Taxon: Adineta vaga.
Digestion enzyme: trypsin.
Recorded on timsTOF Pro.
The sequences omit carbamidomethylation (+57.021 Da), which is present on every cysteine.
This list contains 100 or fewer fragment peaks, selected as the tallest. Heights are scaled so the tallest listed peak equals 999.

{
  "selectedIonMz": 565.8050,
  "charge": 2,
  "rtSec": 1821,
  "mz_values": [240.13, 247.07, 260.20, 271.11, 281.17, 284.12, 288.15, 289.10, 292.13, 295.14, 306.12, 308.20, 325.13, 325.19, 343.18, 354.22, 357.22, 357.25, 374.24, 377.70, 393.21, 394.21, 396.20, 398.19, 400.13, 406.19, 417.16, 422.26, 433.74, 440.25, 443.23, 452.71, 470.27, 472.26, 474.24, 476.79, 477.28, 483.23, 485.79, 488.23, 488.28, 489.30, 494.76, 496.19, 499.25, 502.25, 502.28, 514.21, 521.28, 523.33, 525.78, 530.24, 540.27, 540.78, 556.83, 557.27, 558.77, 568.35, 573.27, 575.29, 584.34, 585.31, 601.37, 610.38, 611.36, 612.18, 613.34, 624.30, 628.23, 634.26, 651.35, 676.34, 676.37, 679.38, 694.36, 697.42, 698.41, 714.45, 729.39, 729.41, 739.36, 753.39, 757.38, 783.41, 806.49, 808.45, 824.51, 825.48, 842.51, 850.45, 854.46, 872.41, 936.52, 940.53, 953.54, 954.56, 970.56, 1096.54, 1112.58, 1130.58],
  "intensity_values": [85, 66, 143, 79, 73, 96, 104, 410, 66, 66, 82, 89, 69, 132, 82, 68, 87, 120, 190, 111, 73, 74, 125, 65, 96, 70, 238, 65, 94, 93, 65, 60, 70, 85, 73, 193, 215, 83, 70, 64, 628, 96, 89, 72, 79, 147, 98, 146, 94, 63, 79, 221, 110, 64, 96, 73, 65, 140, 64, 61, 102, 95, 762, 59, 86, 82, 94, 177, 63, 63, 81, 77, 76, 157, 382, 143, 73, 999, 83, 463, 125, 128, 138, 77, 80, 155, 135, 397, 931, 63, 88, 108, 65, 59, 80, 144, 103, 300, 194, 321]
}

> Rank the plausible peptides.
CQQLLNNLK, 99%

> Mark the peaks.
y(2)+: 260.20
b(2)+: 289.10
y(3)-NH3+: 357.22
y(3)+: 374.24
b(3)-NH3+: 400.13
b(3)+: 417.16
y(4)-H2O+: 470.27
y(8)-NH3++: 477.28
y(8)++: 485.79
y(4)+: 488.28
a(4)+: 502.25
b(4)+: 530.24
y(5)-NH3+: 584.34
y(5)+: 601.37
y(6)-NH3+: 697.42
y(6)+: 714.45
b(6)-H2O+: 739.36
b(6)+: 757.38
y(7)-NH3+: 825.48
y(7)+: 842.51
y(8)-NH3+: 953.54
y(8)+: 970.56

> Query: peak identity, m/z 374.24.
Assignment for m/z 374.24: y(3)+, i.e. the last 3 residues (NLK), charge 1+.